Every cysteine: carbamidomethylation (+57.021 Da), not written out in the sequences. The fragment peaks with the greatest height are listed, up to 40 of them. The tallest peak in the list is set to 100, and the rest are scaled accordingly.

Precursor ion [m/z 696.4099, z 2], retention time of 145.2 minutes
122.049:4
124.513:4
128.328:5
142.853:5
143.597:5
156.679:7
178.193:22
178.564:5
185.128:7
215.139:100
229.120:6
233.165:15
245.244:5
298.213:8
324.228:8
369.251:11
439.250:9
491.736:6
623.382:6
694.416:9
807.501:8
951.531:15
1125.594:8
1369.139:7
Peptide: LALAIDPLLDAAPV, 90%
PTMs: none
Calculated monoisotopic mass: 1390.8072 Da
Mass error: -1.4 ppm
Source protein: Pyridine nucleotide-disulfide oxidoreductase domain-containing protein 2 (PYROXD2, Q8N2H3)
Residues: 169-182
Protein's organism: Homo sapiens
Precursor neutral mass: 1390.805 Da
Ions assigned:
b2: 185.128
y2: 215.139
int. ID: 229.120
b3: 298.213
int. PLL: 324.228
b4: 369.251
b7: 694.416
b8: 807.501

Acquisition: Source species: Homo sapiens. Label-free quantitative proteomics of organelle (mitochondria)-enriched fractions of retinal pigment epithelium from human donor eyes, comparing donors without AMD (Minnesota Grading System stage 1) with donors with early AMD (stage 2). The aim is to find dysregulation of the RPE mitochondrial proteome during the transition from healthy aging to early AMD. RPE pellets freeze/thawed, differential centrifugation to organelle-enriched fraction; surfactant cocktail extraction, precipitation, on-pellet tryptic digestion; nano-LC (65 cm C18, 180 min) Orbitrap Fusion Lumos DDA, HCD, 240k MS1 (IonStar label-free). Sample details: material: retinal pigment epithelium, organelle-enriched fraction; clinical group: early AMD (Minnesota Grading System stage 2). Digestion was done with trypsin. Instrument = Orbitrap Fusion Lumos.